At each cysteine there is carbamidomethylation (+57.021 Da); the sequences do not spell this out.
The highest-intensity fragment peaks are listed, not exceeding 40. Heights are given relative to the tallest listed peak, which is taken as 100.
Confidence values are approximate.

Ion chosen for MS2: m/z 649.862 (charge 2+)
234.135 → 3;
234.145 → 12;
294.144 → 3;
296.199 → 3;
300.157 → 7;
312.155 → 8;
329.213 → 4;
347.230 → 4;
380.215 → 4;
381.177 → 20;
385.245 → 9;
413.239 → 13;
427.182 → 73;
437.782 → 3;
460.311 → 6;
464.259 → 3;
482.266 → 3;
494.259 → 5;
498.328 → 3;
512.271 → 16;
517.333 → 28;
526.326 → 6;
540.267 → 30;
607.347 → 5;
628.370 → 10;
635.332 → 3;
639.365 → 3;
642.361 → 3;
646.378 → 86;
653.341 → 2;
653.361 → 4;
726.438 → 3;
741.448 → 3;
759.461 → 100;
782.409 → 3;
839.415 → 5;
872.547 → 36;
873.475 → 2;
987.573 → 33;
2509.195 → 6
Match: (pyro)-QSLDLLEGLISK
Confidence: 99%
Modified residues: cyclisation to pyroglutamate on the N-terminus | Matched intensity: 82% | Bonds covered: 8 of 11 | Neutral mass: 1297.709 Da | Residues the ladder does not order: Q1-L3, S11-K12
Peak annotations: 234.15 (y2) | 294.14 (b3-18) | 300.16 (internal-LEG) | 312.16 (b3) | 347.23 (y3) | 413.24 (internal-LLEG) | 427.18 (b4) | 460.31 (y4) | 512.27 (a5) | 517.33 (y5) | 540.27 (b5) | 628.37 (y6-18) | 646.38 (y6) | 741.45 (y7-18) | 759.46 (y7) | 839.42 (b8) | 872.55 (y8) | 987.57 (y9)

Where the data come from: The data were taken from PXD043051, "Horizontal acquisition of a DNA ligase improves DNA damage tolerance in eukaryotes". Source species: Adineta vaga. The sample: material: whole animal soluble protein extract. Digestion enzyme: trypsin. The data come from timsTOF Pro.